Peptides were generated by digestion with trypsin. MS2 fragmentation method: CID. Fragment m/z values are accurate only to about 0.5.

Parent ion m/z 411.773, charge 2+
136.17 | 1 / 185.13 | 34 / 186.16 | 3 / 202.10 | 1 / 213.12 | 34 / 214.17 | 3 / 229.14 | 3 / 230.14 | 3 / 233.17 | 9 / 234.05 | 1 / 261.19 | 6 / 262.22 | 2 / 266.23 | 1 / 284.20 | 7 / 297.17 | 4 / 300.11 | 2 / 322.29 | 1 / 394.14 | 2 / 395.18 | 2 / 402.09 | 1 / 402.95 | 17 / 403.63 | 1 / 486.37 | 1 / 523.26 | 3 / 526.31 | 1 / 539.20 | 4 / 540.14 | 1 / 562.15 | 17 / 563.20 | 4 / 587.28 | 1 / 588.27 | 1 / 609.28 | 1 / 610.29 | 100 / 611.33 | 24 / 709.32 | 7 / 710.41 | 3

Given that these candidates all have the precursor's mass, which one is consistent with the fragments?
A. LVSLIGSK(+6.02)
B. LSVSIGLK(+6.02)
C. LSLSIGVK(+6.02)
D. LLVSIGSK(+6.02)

LVSLIGSK(+6.02), choice A.

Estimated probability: 98%
Peak labels: 610.29 = y6, 185.13 = a2, 213.12 = b2, 611.33 = y6 13C, 402.95 = prec-H2O 2+, 709.32 = y7, 297.17 = y3, 523.26 = y5, 710.41 = y7 13C, 526.31 = b5